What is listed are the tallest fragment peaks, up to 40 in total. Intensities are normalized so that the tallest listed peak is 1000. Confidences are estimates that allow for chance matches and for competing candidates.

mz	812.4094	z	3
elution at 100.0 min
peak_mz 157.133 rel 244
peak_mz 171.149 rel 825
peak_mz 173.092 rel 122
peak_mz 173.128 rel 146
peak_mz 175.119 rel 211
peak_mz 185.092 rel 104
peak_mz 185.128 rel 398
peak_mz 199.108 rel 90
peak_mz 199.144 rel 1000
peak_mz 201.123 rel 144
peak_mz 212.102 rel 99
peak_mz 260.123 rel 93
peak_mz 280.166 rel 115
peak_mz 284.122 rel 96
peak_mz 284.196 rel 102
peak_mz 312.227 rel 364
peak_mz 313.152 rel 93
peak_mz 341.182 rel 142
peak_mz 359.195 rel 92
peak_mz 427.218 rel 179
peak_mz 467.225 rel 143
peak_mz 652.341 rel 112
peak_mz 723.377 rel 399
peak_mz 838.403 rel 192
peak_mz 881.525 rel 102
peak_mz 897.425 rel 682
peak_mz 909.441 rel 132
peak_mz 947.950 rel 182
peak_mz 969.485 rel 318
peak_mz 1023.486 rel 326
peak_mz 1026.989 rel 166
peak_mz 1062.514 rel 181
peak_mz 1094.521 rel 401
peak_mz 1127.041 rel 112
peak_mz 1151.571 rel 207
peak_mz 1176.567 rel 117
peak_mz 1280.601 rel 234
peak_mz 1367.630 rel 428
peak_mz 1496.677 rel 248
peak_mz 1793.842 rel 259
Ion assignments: y1 175.119 | y3 467.225 | y5 652.341 | y6 723.377 | y7 838.403 | y8 909.441 | y9 1023.486 | y10 1094.521 | y11 1280.601 | y12 1367.630 | y13 1496.677 | y16 1793.842 | y16++ 897.425 | y17++ 947.950 | y19++ 1026.989 | b2 199.144 | b3 312.227 | a2 171.149 | LA-CO internal 157.133 | AT internal 173.092 | SL-CO internal 173.128 | PS internal 185.092 | LA internal 185.128 | TP internal 199.108 | SL internal 201.123 | SAT internal 260.123 | VLA internal 284.196 | PSLE internal 427.218
Proposed sequence: VVLASATPSLESWANADAGKYER
Estimated confidence: 99%
Modifications: none
Elemental formula: C107H167N29O36
Monoisotopic mass: 2434.2129 Da
Precursor mass error: -2.7 ppm
Intensity explained: 83%
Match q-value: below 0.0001
Source protein: Replication restart protein PriA (priA, Q5LNS6)
Species: Ruegeria pomeroyi
Order not fixed by the main ion series: S5-A6, P8-L10, G19-K20, Y21-E22

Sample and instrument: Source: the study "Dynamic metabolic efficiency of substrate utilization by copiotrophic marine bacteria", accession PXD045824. The study covers Alteromonas macleodii and Ruegeria pomeroyi DSS-3. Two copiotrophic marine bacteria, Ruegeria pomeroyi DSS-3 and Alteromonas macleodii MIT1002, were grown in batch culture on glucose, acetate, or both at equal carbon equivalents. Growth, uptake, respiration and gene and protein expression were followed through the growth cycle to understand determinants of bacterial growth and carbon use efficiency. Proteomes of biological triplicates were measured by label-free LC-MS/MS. Experimental condition: strain: DSS-3; material: cells; medium: acetate. The protein sample was treated with trypsin for digestion. The peptides were measured on Orbitrap Fusion.